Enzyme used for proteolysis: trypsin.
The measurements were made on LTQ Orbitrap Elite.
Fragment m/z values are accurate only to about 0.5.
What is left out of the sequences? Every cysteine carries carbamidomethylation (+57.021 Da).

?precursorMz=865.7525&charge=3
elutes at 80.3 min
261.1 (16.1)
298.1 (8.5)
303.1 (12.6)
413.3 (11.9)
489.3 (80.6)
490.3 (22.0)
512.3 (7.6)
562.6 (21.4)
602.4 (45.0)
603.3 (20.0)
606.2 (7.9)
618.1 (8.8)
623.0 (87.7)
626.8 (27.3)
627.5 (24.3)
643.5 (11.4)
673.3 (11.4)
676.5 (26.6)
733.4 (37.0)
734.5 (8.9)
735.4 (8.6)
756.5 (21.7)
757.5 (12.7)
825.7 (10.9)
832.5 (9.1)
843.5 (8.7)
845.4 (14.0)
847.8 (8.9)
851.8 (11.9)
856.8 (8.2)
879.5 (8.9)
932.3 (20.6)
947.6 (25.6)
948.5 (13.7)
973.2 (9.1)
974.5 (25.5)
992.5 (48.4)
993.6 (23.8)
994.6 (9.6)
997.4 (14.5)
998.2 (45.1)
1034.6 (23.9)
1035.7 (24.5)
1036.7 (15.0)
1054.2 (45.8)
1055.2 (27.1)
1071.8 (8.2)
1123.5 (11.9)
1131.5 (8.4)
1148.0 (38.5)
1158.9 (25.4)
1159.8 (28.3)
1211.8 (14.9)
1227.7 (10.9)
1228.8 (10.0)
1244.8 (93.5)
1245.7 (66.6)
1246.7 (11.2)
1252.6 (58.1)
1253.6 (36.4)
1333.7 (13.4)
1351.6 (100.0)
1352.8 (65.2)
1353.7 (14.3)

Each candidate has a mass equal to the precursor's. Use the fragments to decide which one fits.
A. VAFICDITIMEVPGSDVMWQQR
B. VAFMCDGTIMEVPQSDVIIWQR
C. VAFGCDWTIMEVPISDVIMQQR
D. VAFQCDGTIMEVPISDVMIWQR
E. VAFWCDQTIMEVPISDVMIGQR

The answer is D. b and y ions that find a matching peak: 3 for A, 5 for B, 4 for C, 16 for D and 3 for E.

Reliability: 99%
Peak assignments:
1351.6 b12
1244.8 y10
623.0 y10 2+
489.3 y3
1245.7 y10 M+1
1352.8 b12 M+1
1252.6 b11
992.5 b9
1054.2 b19 2+
602.4 y4
733.4 y5
1253.6 b11 M+1
626.8 b11 2+
676.5 b12 2+
947.6 y7
974.5 b9-H2O
1034.6 y8
993.6 b9 M+1
490.3 y3 M+1
932.3 b17 2+
603.3 y4 M+1
997.4 b18 2+
948.5 y7 M+1
1333.7 b12-H2O
303.1 y2
1123.5 b10
1227.7 y10-NH3
1228.8 y10-NH3 M+1
832.5 y6
734.5 y5 M+1
879.5 b8
606.2 b5